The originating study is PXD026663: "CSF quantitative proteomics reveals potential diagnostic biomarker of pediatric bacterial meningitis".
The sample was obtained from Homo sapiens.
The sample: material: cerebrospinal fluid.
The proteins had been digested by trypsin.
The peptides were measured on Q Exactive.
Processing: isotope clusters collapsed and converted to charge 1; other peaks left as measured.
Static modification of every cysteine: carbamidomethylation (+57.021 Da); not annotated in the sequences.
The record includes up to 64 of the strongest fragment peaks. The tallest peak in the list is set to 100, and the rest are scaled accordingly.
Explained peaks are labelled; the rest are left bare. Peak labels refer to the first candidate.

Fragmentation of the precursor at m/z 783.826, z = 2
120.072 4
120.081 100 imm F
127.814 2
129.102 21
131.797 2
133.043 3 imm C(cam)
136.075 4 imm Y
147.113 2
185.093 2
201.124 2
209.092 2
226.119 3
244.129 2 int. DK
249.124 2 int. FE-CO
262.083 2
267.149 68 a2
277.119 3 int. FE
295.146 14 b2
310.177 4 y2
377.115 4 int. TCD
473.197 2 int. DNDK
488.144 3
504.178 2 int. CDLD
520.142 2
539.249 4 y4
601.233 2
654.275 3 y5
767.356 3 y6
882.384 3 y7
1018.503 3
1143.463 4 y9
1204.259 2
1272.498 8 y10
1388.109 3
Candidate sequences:
1. FFETCDLDNDKY (prob. 99%)
Mods: only the fixed ones
Monoisotopic mass: 1565.6344 Da
Share of listed intensity explained: 81%
Cleavages seen: 7 of 11
From protein: SPARC (SPARC, P09486)
Protein positions: 269-280
Protein's organism: Homo sapiens
Measured neutral mass: 1565.637 Da
Termini: one end was not made by the enzyme